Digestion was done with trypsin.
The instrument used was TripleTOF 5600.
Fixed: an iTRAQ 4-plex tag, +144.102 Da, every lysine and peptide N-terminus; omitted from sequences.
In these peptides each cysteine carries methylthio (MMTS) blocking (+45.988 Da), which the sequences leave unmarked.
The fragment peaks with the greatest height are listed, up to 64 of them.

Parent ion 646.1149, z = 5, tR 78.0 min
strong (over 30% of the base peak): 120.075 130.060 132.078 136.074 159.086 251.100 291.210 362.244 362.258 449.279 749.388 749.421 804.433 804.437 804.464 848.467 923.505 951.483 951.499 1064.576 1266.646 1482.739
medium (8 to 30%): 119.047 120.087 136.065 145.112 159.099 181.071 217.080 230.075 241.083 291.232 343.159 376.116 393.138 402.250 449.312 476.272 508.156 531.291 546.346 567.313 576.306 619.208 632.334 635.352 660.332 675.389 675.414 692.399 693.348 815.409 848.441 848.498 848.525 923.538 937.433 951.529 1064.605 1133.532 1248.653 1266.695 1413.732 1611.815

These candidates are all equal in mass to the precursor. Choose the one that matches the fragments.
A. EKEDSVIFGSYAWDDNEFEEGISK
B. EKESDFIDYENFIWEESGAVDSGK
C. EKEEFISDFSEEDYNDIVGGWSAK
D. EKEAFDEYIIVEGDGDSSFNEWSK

C (EKEEFISDFSEEDYNDIVGGWSAK).

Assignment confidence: high
Ions assigned:
imm Y: 136.074
int SE: 217.080
int ND: 230.075
y1: 291.210
int NDI: 343.159
y2: 362.258
int DYN: 393.138
y3: 449.279
int KEE: 531.291
b2: 546.346
b7-18^2+: 567.313
b7^2+: 576.306
y4: 635.352
b3: 675.389
y6: 749.421
b4: 804.433
b11^2+: 815.409
y7: 848.467
a5: 923.505
b13^2+: 937.433
b5: 951.499
b6: 1064.576
b8-18: 1248.653
b8: 1266.646
b9: 1413.732
b10-18: 1482.739